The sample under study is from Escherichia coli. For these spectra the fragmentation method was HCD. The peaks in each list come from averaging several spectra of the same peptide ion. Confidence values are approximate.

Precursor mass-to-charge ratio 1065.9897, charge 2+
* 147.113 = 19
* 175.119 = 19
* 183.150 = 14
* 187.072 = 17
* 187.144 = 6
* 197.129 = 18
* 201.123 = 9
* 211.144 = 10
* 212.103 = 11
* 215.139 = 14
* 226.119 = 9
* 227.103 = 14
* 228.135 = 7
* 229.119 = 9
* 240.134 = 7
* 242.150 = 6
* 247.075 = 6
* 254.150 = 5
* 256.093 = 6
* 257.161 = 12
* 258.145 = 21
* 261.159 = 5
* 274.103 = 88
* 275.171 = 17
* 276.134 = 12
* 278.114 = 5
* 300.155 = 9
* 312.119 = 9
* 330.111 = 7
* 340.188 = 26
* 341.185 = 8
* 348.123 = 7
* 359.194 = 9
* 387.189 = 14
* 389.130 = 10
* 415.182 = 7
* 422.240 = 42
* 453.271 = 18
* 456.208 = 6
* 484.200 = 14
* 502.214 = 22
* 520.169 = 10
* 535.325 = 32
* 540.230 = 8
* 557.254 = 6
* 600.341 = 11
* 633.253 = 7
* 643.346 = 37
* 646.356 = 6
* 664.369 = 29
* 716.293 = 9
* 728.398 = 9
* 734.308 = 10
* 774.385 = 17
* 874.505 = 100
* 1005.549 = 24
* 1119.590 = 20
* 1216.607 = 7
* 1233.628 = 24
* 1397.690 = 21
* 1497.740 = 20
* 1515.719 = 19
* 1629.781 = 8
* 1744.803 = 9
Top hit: SGEIDMTYN(+0.98)NMPIELFQK (95%)
Theoretical neutral mass: 2129.9649 Da; Intensity explained: 72%; Bond coverage: 13 of 17; Residues the ladder does not order: S1-E3, Y8-N9, P12-I13
What each peak is:
- y7, 874.51
- b3, 274.10
- y3, 422.24
- y4, 535.33
- y5, 664.37
- internal PIE, 340.19
- y8, 1005.55
- b5, 502.21
- y11, 1397.69
- y2-NH3, 258.15
- y9, 1119.59
- y1, 147.11
- internal PIEL, 453.27
- y2, 275.17
- internal GE, 187.07
- b4, 387.19
- b5-H2O, 484.20
- internal PI-CO, 183.15
- internal FQ, 276.13
- y2-H2O, 257.16
- internal PIELF, 600.34
- internal PI, 211.14
- b7, 734.31
- internal ID-CO, 201.12
- y14, 1744.80
- internal ID, 229.12
- internal PIELFQ, 728.40
- b7-H2O, 716.29
- internal GEI, 300.16
- a4, 359.19
- y13, 1629.78
- internal PIE 13C, 341.19
- internal DMT, 348.12
- b6, 633.25
- internal GEID, 415.18
- internal DMT-H2O, 330.11
- y10-H2O, 1216.61
- y5-H2O, 646.36
- internal DM, 247.08
- b3-H2O, 256.09
- internal LF, 261.16